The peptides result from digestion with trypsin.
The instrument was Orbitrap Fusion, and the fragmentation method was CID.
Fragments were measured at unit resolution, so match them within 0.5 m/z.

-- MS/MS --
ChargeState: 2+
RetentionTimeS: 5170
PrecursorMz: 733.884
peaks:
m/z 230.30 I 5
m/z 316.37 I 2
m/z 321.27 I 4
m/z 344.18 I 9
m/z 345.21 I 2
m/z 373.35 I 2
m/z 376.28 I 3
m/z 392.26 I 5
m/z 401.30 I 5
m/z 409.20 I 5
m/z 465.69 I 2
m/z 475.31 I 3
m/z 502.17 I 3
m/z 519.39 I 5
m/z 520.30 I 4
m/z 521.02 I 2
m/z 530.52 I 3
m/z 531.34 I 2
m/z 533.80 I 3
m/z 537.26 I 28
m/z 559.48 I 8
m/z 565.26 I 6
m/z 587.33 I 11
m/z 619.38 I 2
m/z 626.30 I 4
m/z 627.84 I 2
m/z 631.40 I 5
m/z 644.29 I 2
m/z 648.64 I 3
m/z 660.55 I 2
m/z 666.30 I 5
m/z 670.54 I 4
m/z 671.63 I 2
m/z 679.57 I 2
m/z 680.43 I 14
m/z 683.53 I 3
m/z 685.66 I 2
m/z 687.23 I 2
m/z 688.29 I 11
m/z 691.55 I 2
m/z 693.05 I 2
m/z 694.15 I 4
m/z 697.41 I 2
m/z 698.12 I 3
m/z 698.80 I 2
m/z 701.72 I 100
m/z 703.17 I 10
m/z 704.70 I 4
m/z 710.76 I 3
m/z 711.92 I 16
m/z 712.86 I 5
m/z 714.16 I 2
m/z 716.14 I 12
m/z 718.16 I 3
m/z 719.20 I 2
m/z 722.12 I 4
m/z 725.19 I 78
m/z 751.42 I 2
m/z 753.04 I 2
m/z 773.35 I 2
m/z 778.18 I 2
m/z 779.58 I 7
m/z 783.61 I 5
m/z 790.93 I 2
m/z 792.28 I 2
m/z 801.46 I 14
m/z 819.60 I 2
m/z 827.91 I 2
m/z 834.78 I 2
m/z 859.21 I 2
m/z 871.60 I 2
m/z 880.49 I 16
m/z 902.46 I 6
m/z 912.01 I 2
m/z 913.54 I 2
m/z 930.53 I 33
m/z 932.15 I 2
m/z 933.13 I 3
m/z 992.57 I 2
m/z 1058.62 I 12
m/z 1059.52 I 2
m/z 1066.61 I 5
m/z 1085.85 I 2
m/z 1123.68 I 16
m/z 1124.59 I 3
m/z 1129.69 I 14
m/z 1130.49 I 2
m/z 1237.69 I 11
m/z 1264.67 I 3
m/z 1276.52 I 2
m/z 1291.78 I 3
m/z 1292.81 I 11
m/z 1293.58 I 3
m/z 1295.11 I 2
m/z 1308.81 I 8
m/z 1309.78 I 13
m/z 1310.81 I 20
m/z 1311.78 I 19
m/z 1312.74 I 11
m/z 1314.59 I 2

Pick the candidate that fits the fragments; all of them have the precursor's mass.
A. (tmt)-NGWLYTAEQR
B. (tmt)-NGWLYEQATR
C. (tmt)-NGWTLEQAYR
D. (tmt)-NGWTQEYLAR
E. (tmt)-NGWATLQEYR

The answer is C, (tmt)-NGWTLEQAYR.

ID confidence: 99%
Fragment ions: 321.27 is y2-NH3 | 344.18 is b1 | 392.26 is y3-NH3 | 401.30 is b2 | 409.20 is y3 | 519.39 is y4-H2O | 533.80 is y8(2+) | 537.26 is y4 | 559.48 is a3 | 587.33 is b3 | 666.30 is y5 | 670.54 is b4-H2O | 671.63 is b4-H2O isotope | 688.29 is b4 | 725.19 is prec-H2O(2+) | 779.58 is y6 | 783.61 is b5-H2O | 801.46 is b5 | 880.49 is y7 | 913.54 is b6-NH3 | 930.53 is b6 | 1058.62 is b7 | 1059.52 is b7 isotope | 1066.61 is y8 | 1123.68 is y9 | 1124.59 is y9 isotope | 1129.69 is b8 | 1130.49 is b8 isotope | 1264.67 is a9 | 1292.81 is b9